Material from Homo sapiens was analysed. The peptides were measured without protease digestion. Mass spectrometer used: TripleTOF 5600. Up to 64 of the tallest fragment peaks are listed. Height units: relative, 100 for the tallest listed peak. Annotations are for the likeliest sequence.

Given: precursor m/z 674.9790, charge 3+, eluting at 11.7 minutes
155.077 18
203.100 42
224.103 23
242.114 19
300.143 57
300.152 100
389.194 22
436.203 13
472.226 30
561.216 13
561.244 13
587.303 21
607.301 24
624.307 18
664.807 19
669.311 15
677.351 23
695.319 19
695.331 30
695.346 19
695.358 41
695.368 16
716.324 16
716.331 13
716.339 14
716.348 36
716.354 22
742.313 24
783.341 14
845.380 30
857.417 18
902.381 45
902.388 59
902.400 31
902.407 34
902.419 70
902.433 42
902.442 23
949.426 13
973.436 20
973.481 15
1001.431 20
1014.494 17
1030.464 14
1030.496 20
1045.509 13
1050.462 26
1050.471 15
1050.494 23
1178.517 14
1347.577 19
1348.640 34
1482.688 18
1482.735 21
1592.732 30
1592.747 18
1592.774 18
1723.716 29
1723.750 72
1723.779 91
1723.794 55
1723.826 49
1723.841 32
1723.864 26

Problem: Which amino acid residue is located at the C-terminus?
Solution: Serine (S)

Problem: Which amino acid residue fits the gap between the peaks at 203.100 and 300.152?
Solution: Subtraction gives 97.052, which matches the residue mass of proline (P) (97.053).

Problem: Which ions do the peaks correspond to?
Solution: 203.100: y2 +PS, 300.152: y3 +P, 587.303: y5 +RM, 716.339: y6 +E, 845.380: y7 +E, 902.407: y8 +G, 973.436: y9 +A, 1030.464: y10 +G, 664.807: y14^2, 155.077: b2 +GP, 242.114: b3 +S, 436.203: b5 +PP, 624.307: b7 +ST, 695.331: b8 +A, 1050.494: b13, 1178.517: b15 +AG, 1592.732: b18 +EER, 1723.779: b19 +M, 1482.688: y16-H2O, 742.313: y16-NH3^2, 224.103: b3-H2O, 677.351: b8-H2O, 902.400: b20-NH3^2, 669.311: parent-NH3^3

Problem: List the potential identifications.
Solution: GPSPPSTAPGGSGAGEERMPPS
Confidence: very high
Runners-up: none in contention

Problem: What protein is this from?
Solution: Interleukin-2 receptor subunit beta (IL2RB, P14784), residues 437 to 458.

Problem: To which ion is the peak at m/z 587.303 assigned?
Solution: The identity of the m/z 587.303 peak is y5: the last 5 residues (RMPPS), charge 1+.

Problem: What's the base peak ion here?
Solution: m/z 300.152 is labelled y3, which refers to the last 3 residues (PPS), charge 1+.